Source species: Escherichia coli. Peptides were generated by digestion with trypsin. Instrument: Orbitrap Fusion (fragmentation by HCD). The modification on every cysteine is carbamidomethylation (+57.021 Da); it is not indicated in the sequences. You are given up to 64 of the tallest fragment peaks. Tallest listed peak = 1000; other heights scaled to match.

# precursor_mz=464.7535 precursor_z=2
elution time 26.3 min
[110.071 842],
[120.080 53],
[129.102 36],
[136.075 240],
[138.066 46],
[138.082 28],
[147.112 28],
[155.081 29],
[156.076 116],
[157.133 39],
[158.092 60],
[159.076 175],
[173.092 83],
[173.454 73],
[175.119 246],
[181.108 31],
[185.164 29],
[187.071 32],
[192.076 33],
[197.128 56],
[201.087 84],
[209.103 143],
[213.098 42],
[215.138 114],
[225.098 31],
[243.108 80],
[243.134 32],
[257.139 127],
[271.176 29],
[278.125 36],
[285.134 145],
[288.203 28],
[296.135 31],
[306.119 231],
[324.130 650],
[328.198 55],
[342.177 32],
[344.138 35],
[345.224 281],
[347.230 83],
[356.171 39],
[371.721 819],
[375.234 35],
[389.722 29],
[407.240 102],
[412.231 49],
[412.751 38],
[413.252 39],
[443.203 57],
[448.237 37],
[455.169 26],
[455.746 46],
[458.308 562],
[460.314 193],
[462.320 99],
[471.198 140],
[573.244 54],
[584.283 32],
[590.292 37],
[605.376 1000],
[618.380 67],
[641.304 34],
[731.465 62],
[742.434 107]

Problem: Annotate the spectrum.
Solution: y1 (175.119) | y2 (288.203) | y3 (345.224) | y4 (458.308) | y5 (605.376) | y6 (742.434) | y6++ (371.721) | y7++ (407.240) | b2 (187.071) | b3 (324.130) | b4 (471.198) | b5 (584.283) | b6 (641.304) | y1-NH3 (158.092) | y2-NH3 (271.176) | y3-NH3 (328.198) | b3-H2O (306.119) | a2 (159.076) | a3 (296.135) | a4 (443.203) | parent-H2O++ (455.746) | internal AH-CO (181.108) | internal AH (209.103) | internal HF-CO (257.139) | internal HF (285.134) | internal AHF (356.171) | immonium H (110.071) | immonium F (120.080)

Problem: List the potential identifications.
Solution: DAHFIGLR
ID confidence: 99%

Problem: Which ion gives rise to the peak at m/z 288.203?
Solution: Peak m/z 288.203 -> y2: the last 2 residues (LR), charge 1+.

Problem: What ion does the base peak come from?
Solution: m/z 605.376 corresponds to y5, i.e. the last 5 residues (FIGLR), charge 1+.

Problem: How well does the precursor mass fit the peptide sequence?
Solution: A theoretical m/z of 464.7536 puts the error at -0.2 ppm.

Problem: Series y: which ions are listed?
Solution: y1, y2, y3, y4, y5, y6 and y7.